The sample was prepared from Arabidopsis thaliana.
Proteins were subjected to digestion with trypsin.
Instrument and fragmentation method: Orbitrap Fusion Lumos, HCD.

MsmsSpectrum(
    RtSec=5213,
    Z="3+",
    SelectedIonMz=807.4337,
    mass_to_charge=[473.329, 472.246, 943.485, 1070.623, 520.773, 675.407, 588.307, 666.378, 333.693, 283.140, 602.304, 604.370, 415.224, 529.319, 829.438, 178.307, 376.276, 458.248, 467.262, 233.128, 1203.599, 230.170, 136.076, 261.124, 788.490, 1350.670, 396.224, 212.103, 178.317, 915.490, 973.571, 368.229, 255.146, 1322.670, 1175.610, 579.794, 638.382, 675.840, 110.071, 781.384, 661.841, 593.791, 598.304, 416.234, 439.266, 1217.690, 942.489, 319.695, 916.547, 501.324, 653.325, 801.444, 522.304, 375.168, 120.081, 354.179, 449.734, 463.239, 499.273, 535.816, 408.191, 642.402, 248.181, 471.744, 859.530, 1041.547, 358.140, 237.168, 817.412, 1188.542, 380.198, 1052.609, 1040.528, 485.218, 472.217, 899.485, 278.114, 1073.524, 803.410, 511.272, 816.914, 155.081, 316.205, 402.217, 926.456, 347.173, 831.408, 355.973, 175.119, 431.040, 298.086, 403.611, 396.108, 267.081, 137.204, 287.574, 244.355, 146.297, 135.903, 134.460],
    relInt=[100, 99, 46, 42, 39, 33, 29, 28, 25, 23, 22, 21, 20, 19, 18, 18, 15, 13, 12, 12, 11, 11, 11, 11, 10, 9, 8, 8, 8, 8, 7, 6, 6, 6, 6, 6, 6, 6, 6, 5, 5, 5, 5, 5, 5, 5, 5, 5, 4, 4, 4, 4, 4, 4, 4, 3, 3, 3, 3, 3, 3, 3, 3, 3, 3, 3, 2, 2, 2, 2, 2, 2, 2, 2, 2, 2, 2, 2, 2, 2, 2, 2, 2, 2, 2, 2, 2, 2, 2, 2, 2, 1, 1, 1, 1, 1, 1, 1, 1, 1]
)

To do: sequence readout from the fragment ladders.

The neutral mass is 2419.279 Da for the 3+ precursor at m/z 807.4337.

y-ion ladder, read starting at the C-terminus, from H2O plus a proton (19.018):
y1 376.276: +357.258 = K(+229.16)
y2 473.329: +97.053 = P
y3 604.370: +131.041 = M
y4 675.407: +71.037 = A
y5 788.490: +113.083 = L/I
y6 859.530: +71.040 = A
y7 916.547: +57.017 = G
y8 973.571: +57.024 = G
y9 1070.623: +97.052 = P
y10 1217.690: +147.067 = F
Difference between MH+ and the last y ion: 1202.60 = a gap that this step does not resolve

Reading the b ions from the N-terminus, with a proton (1.007) as the start:
b(n) 416.234: +415.227 = possibly W, or A + D, or E + G, after taking off the terminal +229.16
b(n) 529.319: +113.085 = L/I
b(n) 666.378: +137.059 = H
b(n) 829.438: +163.060 = Y
b(n) 943.485: +114.047 = N
b(n) 1040.528: +97.043 = P
b(n) 1203.599: +163.071 = Y
b(n) 1350.670: +147.071 = F

Partial sequence: [415.227]LHYNPYFPGGALAMPK(tmt). L stands for leucine or isoleucine, which have the same mass.

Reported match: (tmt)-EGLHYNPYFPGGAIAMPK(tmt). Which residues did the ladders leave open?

(tmt)-EG weighs 415.227, for the gap of 415.227.
The peptide's calculated mass is 2419.276 Da.

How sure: 0.98
Fragment matches:
imm. H 110.071
imm. F 120.081
imm. Y 136.076
int PG 155.081
int NP 212.103
intact tag 230.170
int PY-CO 233.128
y2++ 237.168
int PY 261.124
int YN 278.114
int PGGA 283.140
b4++ 333.693
int YNP 375.168
y1 376.276
int PGGAI 396.224
int PYF 408.191
b5++ 415.224
b2 416.234
b6-H2O++ 463.239
int PGGAIA 467.262
b6++ 472.246
y2 473.329
a3 501.324
b7++ 520.773
b3 529.319
y9++ 535.816
b8-NH3++ 593.791
b8++ 602.304
y3 604.370
a4 638.382
b4 666.378
y4 675.407
b9++ 675.840
b12++ 781.384
y5 788.490
a5 801.444
b5 829.438
y6 859.530
a6 915.490
y7 916.547
b6-NH3 926.456
b6 943.485
y8 973.571
b7 1040.528
y9 1070.623
a8 1175.610
b8 1203.599
y10 1217.690
a9 1322.670
b9 1350.670